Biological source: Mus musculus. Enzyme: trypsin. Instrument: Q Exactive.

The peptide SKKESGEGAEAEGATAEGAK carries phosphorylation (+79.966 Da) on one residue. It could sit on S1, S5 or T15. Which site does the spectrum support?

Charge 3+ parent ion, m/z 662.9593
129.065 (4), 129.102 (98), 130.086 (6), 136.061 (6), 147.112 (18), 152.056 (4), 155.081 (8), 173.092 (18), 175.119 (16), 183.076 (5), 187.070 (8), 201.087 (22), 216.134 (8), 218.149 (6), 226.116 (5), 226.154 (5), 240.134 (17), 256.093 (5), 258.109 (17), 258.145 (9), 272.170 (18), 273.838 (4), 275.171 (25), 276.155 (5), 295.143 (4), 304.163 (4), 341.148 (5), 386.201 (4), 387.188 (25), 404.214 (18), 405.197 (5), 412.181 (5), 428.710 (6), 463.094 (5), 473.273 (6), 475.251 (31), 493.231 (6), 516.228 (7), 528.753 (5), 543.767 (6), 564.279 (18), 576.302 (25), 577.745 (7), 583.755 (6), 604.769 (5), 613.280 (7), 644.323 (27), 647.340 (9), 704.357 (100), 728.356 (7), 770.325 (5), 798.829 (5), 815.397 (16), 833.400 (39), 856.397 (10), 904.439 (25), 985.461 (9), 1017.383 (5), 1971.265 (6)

Supporting ion data: b(2) at 216.134 and b(4) at 473.273. Fit: S5, not S1. Ion(s) y(8) at 704.357, y(9) at 833.400 and y(10) at 904.439: match for S5, no match for T15. The position is S5, as in SKKES(ph)GEGAEAEGATAEGAK.

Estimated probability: 98%
Peaks accounted for: int GA (129.065), y(1)-18 (129.102), y(1)-17 (130.086), y(1) (147.112), int AT-18 (155.081), int AT (173.092), int AE-18 (183.076), int GE (187.070), int AE (201.087), b(2) (216.134), y(2) (218.149), int EGA (258.109), y(3)-17 (258.145), y(3) (275.171), y(4)-18 (386.201), y(4)-17 (387.188), y(4) (404.214), b(9)-98^2 (428.710), b(4) (473.273), y(5) (475.251), b(10)-98^2 (493.231), b(11)-98^2 (528.753), y(12)-18^2 (543.767), y(6) (576.302), b(11)^2 (577.745), y(7) (647.340), y(8) (704.357), b(7)-98 (728.356), y(9)-18 (815.397), y(9) (833.400), y(10) (904.439), b(10)-98 (985.461)